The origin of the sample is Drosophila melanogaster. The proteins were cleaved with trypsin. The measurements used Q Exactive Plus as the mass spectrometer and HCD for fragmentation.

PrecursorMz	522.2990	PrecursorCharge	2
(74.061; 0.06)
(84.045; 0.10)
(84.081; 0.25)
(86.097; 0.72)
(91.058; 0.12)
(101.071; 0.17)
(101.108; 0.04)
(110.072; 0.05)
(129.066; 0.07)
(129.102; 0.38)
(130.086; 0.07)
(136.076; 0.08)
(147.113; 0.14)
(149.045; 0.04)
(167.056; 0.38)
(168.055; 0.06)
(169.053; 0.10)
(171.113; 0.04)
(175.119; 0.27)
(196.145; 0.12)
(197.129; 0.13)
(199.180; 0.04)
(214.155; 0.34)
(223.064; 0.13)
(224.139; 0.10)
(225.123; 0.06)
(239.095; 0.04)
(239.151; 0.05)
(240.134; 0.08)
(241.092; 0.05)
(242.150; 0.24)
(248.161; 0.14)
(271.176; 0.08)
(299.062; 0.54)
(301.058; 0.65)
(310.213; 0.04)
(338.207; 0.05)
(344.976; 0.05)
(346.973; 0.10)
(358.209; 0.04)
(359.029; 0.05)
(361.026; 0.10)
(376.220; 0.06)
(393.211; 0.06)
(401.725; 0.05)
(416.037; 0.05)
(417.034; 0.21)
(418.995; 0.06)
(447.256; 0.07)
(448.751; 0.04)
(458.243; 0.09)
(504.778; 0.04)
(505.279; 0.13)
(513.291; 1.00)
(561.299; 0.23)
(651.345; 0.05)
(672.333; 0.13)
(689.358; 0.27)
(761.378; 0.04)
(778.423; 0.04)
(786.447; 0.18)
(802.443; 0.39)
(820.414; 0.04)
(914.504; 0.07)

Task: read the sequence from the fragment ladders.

Since the precursor at m/z 522.2990 has charge 2+, its neutral mass is 1042.583 Da.

y series, read from the C-terminus, beginning at water plus a proton (19.018):
y1 147.113: +128.095 = K
y2 248.161: +101.048 = T
y3 376.220: +128.059 = Q
y4 447.256: +71.036 = A
y5 561.299: +114.043 = N
y6 689.358: +128.059 = Q
y7 802.443: +113.085 = L/I
Step from the last y ion to MH+: 241.15 = a gap that could be L/I + Q

Reading, N- to C-terminus: [241.15]LQNAQTK (unresolved stretches are given as masses). L is written for L/I.

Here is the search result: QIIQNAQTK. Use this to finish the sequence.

241.15 Da is QI, whose residues add up to 241.143.
Total: 1042.577 Da calculated, 1042.583 Da from the precursor.

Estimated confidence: fairly confident, 90%
Fragment annotation:
147.113,y1
248.161,y2
376.220,y3
447.256,y4
561.299,y5
689.358,y6
802.443,y7
401.725,y7++
242.150,b2
129.102,y1-H2O
130.086,y1-NH3
358.209,y3-H2O
672.333,y6-NH3
393.211,y7-NH3++
224.139,b2-H2O
225.123,b2-NH3
338.207,b3-NH3
651.345,b6-NH3
778.423,b7-H2O
101.071,a1
214.155,a2
513.291,p-H2O++
74.061,immonium T
84.045,immonium Q-NH3
84.081,immonium K-NH3
86.097,immonium L/I
101.108,immonium K